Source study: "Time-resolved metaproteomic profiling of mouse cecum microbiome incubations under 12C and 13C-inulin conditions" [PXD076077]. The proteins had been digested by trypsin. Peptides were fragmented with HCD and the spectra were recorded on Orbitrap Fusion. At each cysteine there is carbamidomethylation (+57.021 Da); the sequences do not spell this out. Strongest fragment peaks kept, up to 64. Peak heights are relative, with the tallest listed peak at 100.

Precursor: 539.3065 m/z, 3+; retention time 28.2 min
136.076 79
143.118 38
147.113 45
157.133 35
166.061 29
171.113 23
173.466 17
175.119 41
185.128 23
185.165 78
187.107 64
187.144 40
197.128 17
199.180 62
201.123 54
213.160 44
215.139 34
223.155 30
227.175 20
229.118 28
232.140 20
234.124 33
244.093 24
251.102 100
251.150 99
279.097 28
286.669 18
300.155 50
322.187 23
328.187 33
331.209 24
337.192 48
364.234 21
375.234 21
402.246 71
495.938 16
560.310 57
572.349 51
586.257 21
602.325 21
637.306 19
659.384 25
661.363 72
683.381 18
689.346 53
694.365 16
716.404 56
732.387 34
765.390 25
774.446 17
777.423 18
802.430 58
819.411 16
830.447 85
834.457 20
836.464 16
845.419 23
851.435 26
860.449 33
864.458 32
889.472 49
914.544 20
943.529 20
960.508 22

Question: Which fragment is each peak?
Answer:
175.119  y1
232.140  y2
331.209  y3
402.246  y4
572.349  y6
659.384  y7
716.404  y8
830.447  y9
943.529  y10
683.381  y14(2+)
251.150  b2
364.234  b3
286.669  b5(2+)
337.192  b6(2+)
328.187  b6-H2O(2+)
223.155  a2
322.187  internal-HLA

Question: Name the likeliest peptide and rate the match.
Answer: LHLAHTLNGSGLAVGR, very strong

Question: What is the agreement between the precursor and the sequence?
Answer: Computed m/z 539.3058, giving +1.4 ppm error.